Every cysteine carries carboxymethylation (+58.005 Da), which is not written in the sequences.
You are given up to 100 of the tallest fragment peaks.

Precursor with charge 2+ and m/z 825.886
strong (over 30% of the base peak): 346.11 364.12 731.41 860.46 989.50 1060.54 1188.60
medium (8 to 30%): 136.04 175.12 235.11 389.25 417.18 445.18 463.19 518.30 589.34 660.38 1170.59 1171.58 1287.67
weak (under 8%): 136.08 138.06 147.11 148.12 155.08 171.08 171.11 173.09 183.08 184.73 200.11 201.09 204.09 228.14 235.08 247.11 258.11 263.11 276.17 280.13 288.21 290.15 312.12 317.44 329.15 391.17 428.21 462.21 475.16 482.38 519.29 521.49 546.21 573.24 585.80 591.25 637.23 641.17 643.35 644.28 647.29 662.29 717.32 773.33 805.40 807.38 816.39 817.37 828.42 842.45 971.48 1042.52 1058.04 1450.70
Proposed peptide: EAM[+31.9898]VQAEEAAAEITR, 90%
Formula: C66H111N19O28S | Theoretical neutral mass: 1649.7567 Da | Protein match: Nucleolar protein 56 (NOP56, A0A8D1UG99) | Organism: Sus scrofa | Neutral mass: 1649.757 Da | Order not fixed by the main ion series: E1-A2
Interpreted peaks: 173.09 (a2) | 175.12 (y1) | 183.08 (b2-H2O) | 200.11 (int. QA) | 201.09 (b2) | 228.14 (int. VQ) | 235.08 (int. AM[+31.9898]) | 235.11 (int. M[+31.9898]V-CO) | 263.11 (int. M[+31.9898]V) | 276.17 (y2) | 329.15 (int. QAE) | 346.11 (b3-H2O) | 364.12 (b3) | 389.25 (y3) | 391.17 (int. M[+31.9898]VQ) | 445.18 (b4-H2O) | 462.21 (int. AM[+31.9898]VQ) | 463.19 (b4) | 518.30 (y4) | 573.24 (b5-H2O) | 585.80 (y11-H2O++) | 589.34 (y5) | 591.25 (b5) | 643.35 (y6-NH3) | 644.28 (b6-H2O) | 660.38 (y6) | 662.29 (b6) | 731.41 (y7) | 773.33 (b7-H2O) | 842.45 (y8-H2O) | 860.46 (y8) | 971.48 (y9-H2O) | 989.50 (y9) | 1042.52 (y10-H2O) | 1060.54 (y10) | 1170.59 (y11-H2O) | 1171.58 (y11-NH3) | 1188.60 (y11) | 1287.67 (y12) | 1450.70 (y13)

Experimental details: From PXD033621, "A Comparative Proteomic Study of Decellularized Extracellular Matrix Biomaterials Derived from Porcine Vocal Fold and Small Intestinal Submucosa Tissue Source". Sample organism: Sus scrofa. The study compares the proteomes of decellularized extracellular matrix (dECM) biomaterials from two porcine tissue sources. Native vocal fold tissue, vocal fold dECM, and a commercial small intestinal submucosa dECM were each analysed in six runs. Vocal fold dECM made by NaCl lysis, nuclease and isopropanol washes, then cryomilling. Lysates run as a single stacking gel band, reduced with DTT, alkylated with iodoacetic acid, trypsin digested. Nano-LC C18 3 h gradient, Orbitrap Fusion, HCD top speed. Conditions of this sample: material: small intestinal submucosa; treatment: decellularized (commercial). Proteins were subjected to digestion with trypsin. The instrument used was Orbitrap Fusion.